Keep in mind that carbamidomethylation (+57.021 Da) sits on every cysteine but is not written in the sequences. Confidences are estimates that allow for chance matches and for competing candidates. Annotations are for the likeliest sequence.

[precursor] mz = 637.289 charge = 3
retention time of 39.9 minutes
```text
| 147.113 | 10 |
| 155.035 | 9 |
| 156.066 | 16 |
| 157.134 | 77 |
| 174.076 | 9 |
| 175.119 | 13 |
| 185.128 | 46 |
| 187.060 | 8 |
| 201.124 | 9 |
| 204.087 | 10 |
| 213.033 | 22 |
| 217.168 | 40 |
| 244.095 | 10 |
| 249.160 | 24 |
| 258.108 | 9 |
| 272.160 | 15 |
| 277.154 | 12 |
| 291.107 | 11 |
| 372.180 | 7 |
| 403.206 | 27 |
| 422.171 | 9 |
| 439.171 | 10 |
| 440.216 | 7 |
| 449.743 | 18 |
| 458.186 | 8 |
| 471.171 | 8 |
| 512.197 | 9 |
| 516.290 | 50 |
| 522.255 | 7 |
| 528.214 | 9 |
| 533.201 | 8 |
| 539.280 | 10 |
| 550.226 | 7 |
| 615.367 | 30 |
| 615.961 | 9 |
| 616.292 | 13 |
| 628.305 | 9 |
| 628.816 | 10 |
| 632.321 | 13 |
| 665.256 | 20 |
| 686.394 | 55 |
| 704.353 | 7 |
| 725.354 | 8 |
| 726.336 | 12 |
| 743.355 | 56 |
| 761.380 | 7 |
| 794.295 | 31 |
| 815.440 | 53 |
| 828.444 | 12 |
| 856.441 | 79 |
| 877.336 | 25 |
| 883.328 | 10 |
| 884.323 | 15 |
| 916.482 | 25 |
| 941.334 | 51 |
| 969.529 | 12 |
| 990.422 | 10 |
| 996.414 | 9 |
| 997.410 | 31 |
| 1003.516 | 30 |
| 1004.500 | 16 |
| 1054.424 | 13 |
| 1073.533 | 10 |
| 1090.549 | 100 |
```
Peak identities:
b7	856.44
b6	743.36
y7	941.33
y6	794.30
y7-64	877.34
y5	665.26
y8	1054.42
a7	828.44
b8	969.53
b6-17	726.34
y8-64	990.42
y1	147.11
y7-64^2+	439.17
y3	422.17
y7^2+	471.17
b6-18	725.35
y4-17	533.20
y4	550.23
b6^2+	372.18
Likeliest peptide: KLEEDQIIM(+15.99)EDQN(+0.98)CK
Conf.: fairly high
Elemental formula: C77H128N20O32S2
Calculated monoisotopic mass: 1908.8445 Da
Intensity explained: 29%
Bond coverage: 8 of 14
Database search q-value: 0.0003
Source protein: Myosin-9 (MYH9, F1MQ37)
Residues: 975-989
Organism: Bos taurus
Observed mass: 1908.845 Da

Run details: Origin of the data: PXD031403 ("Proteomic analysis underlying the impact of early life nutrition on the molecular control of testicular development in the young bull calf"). Material from Bos taurus was analysed. Experimental condition: material: testes parenchyma. enzyme=trypsin. Instrument = Q Exactive; fragmentation = HCD.